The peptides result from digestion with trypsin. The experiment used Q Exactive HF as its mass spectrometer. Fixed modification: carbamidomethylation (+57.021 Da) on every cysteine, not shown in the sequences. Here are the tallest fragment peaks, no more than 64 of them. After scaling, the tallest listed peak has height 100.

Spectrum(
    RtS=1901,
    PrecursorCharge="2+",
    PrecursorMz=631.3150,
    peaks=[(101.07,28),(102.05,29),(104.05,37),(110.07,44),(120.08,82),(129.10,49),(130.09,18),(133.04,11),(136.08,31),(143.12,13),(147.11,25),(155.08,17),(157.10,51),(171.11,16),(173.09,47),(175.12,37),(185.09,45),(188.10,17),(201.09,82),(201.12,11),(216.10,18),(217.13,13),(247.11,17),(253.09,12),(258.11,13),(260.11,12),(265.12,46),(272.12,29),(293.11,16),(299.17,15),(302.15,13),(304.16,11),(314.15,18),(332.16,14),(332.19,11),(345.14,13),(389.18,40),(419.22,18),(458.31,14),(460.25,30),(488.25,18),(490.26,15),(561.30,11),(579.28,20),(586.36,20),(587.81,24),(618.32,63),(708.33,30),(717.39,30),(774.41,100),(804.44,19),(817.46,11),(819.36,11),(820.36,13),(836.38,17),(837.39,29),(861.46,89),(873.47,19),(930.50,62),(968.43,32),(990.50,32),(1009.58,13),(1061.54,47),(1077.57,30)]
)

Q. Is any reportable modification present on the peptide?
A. No modifications to list.

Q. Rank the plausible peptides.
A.
- AEAEGSMQALVR, probability 0.99

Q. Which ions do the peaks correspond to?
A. {"101.07": "imm. Q", "102.05": "imm. E", "104.05": "imm. M", "173.09": "a2", "175.12": "y1", "201.09": "b2", "258.11": "internal AEG", "272.12": "b3", "345.14": "internal AEGS", "458.31": "y4", "586.36": "y5", "804.44": "y7", "861.46": "y8", "990.50": "y9", "1061.54": "y10"}

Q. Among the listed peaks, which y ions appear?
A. y1, y4, y5, y7, y8, y9 and y10.

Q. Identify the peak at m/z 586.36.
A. m/z 586.36, ion y5, the last 5 residues (QALVR), charge 1+.

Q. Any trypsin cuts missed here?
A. No.

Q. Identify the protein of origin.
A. Tektin (LOC116301753, A0A6P8IIY5, Actinia tenebrosa), residues 435 to 446.